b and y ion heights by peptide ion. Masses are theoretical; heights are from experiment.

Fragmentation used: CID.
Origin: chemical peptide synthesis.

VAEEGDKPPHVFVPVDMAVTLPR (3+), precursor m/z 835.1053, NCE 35
272.172   1 <y2>; 300.155   1 <b3>; 385.256   2 <y3>; 429.198   3 <b4>; 486.219   5 <b5>
530.757   9 <b10^2>; 549.802   13 <y10^2>; 580.291   15 <b11^2>; 585.372   4 <y5>; 599.337   3 <y11^2>
601.246   7 <b6>; 653.825   40 <b12^2>; 656.409   5 <y6>; 703.359   100 <b13^2>; 729.341   4 <b7>
751.886   2 <b14^2>; 787.449   7 <y7>; 790.935   1 <y14^2>; 801.420   4 <b15^2>; 826.394   5 <b8>
858.933   3 <b16^2>; 887.987   12 <y16^2>; 902.476   7 <y8>; 924.453   3 <b17^2>; 952.035   13 <y17^2>
959.972   5 <b18^2>; 1001.545   3 <y9>; 1009.506   6 <b19^2>; 1038.059   8 <y19^2>; 1060.506   7 <b10>
1098.598   97 <y10>; 1102.580   4 <y20^2>; 1116.572   4 <b21^2>; 1159.574   2 <b11>; 1167.102   5 <y21^2>
1197.666   7 <y11>; 1306.643   2 <b12>; 1344.734   9 <y12>; 1405.711   6 <b13>; 1443.803   1 <y13>

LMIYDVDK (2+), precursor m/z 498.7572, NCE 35
245.132   28 <b2>; 358.216   6 <b3>; 376.695   3 <y6^2>; 442.215   1 <y7^2>; 476.235   3 <y4>
639.298   25 <y5>; 752.383   100 <y6>; 850.401   1 <b7>; 883.423   6 <y7>

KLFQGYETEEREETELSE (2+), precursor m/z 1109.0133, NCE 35
389.255   2 <b3>; 517.313   2 <b4>; 574.335   1 <b5>; 578.267   2 <y5>; 625.773   1 <y10^2>
691.341   3 <b11^2>; 737.398   5 <b6>; 755.862   2 <b12^2>; 820.384   11 <b13^2>; 822.350   1 <y13^2>
850.860   2 <y14^2>; 866.441   8 <b7>; 870.907   14 <b14^2>; 914.890   2 <y15^2>; 935.429   38 <b15^2>
967.488   5 <b8>; 988.424   1 <y16^2>; 992.453   100 <y8>; 1035.487   60 <b17^2>; 1044.966   16 <y17^2>
1096.531   6 <b9>; 1121.496   17 <y9>; 1225.573   9 <b10>; 1250.538   9 <y10>; 1351.586   26 <y11>
1381.675   7 <b11>; 1480.629   16 <y12>; 1510.717   6 <b12>; 1639.760   9 <b13>; 1643.692   9 <y13>
1700.713   27 <y14>; 1740.807   2 <b14>; 1828.772   6 <y15>; 1869.850   2 <b15>; 1975.840   9 <y16>

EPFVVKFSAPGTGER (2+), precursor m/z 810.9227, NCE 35
572.308   15 <b5>; 616.305   62 <y6>; 624.341   8 <y12^2>; 687.342   31 <y7>; 697.875   15 <y13^2>
746.401   100 <y14^2>; 774.374   62 <y8>; 921.442   92 <y9>; 934.503   8 <b8>; 1005.540   15 <b9>
1049.537   62 <y10>; 1148.606   38 <y11>

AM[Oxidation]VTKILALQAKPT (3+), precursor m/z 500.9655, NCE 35
208.629   1 <y4^2>; 217.118   25 <y2>; 219.080   11 <b2>; 272.658   5 <y5^2>; 318.148   6 <b3>
329.200   16 <y6^2>; 330.691   3 <b6^2>; 345.213   9 <y3>; 364.719   10 <y7^2>; 387.233   8 <b7^2>
416.250   31 <y4>; 419.196   5 <b4>; 421.261   3 <y8^2>; 422.752   22 <b8^2>; 477.803   15 <y9^2>
479.294   24 <b9^2>; 541.850   5 <y10^2>; 543.323   28 <b10^2>; 544.309   53 <y5>; 547.291   3 <b5>
578.842   14 <b11^2>; 592.374   30 <y11^2>; 641.908   100 <y12^2>; 642.889   51 <b12^2>; 657.393   17 <y6>
660.375   9 <b6>; 691.415   28 <b13^2>; 715.426   4 <y13^2>; 728.430   14 <y7>; 773.459   10 <b7>
841.514   1 <y8>; 844.496   25 <b8>; 957.580   8 <b9>; 1085.639   2 <b10>; 1156.676   4 <b11>

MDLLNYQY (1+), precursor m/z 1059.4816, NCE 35
310.140   1 <y2>; 360.159   5 <b3>; 473.203   9 <y3>; 587.246   33 <y4>; 700.330   9 <y5>
750.349   75 <b6>; 813.414   12 <y6>; 878.408   100 <b7>; 928.441   2 <y7>

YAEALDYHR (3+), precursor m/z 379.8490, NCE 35
156.593   1 <y2^2>; 175.119   5 <y1>; 235.108   47 <b2>; 238.124   52 <y3^2>; 295.638   8 <y4^2>
312.178   8 <y2>; 352.180   14 <y5^2>; 364.150   6 <b3>; 387.698   13 <y6^2>; 435.187   5 <b4>
452.220   100 <y7^2>; 475.241   8 <y3>; 487.738   97 <y8^2>; 548.271   2 <b5>; 590.268   10 <y4>
663.298   9 <b6>; 703.352   2 <y5>; 774.389   1 <y6>

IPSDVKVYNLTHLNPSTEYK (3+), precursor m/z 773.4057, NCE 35
310.176   32 <y2>; 413.203   12 <b4>; 512.271   12 <b5>; 544.772   32 <y9^2>; 565.316   4 <b10^2>
595.296   12 <y10^2>; 615.840   4 <b11^2>; 627.298   16 <y5>; 640.366   12 <b6>; 684.370   56 <b12^2>
708.859   24 <y12^2>; 724.351   72 <y6>; 739.435   12 <b7>; 740.912   72 <b13^2>; 790.391   8 <y13^2>
797.933   48 <b14^2>; 838.394   72 <y7>; 839.925   52 <y14^2>; 903.973   56 <y15^2>; 940.499   12 <b17^2>
951.478   56 <y8>; 953.507   44 <y16^2>; 1005.021   100 <b18^2>; 1011.021   24 <y17^2>; 1016.541   8 <b9>
1054.537   92 <y18^2>; 1086.552   16 <b19^2>; 1088.537   32 <y9>; 1103.063   40 <y19^2>; 1129.625   8 <b10>
1189.585   12 <y10>; 1230.673   16 <b11>; 1367.732   4 <b12>

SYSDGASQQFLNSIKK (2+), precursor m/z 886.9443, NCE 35
275.208   6 <y2>; 338.135   2 <b3>; 388.292   4 <y3>; 453.162   3 <b4>; 475.324   18 <y4>
489.293   1 <y8^2>; 510.183   3 <b5>; 553.322   3 <y9^2>; 581.220   11 <b6>; 589.367   25 <y5>
596.838   9 <y10^2>; 632.356   7 <y11^2>; 660.867   100 <y12^2>; 668.252   4 <b7>; 702.451   35 <y6>
718.381   26 <y13^2>; 761.897   12 <y14^2>; 796.311   5 <b8>; 813.892   6 <b15^2>; 843.428   11 <y15^2>
849.519   29 <y7>; 924.369   4 <b9>; 977.578   20 <y8>; 1071.438   6 <b10>; 1105.636   13 <y9>
1184.522   3 <b11>; 1192.668   33 <y10>; 1263.706   5 <y11>; 1298.565   3 <b12>; 1320.727   8 <y12>
1385.597   2 <b13>; 1435.754   2 <y13>; 1498.681   1 <b14>; 1522.786   2 <y14>

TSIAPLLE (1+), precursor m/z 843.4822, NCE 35
261.145   4 <y2>; 373.208   1 <b4>; 470.261   3 <b5>; 471.281   100 <y4>; 542.318   21 <y5>
583.345   11 <b6>; 655.403   4 <y6>; 696.429   37 <b7>

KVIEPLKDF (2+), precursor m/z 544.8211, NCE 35
166.086   5 <y1>; 228.171   11 <b2>; 235.652   10 <b4^2>; 281.113   26 <y2>; 340.721   4 <b6^2>
341.255   13 <b3>; 404.768   3 <b7^2>; 409.208   20 <y3>; 462.282   91 <b8^2>; 470.297   30 <b4>
480.774   1 <y8^2>; 522.292   7 <y4>; 567.350   2 <b5>; 619.345   100 <y5>; 680.434   37 <b6>
748.388   25 <y6>; 808.529   51 <b7>; 861.472   73 <y7>; 923.556   5 <b8>; 960.540   47 <y8>